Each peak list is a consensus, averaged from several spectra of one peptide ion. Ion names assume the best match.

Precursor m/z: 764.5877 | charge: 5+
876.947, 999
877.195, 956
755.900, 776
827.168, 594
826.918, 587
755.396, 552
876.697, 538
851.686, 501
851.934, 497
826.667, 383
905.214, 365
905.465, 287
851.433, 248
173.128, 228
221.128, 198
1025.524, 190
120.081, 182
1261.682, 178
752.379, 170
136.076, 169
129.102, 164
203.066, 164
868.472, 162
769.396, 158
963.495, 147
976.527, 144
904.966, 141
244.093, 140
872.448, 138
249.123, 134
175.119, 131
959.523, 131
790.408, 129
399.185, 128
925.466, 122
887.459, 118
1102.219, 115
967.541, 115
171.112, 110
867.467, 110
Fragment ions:
- 175.119: y1 +R
- 752.379: y18+++
- 925.466: y22+++
- 203.066: b2 +SD
- 399.185: b4-H2O
- 136.076: immonium Y
Peptide call: SDITVTEWLDKYISIQEDRLQHNELRPNSYR (confidence 0.60)

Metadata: Taxon: Escherichia coli. For these spectra the fragmentation method was HCD.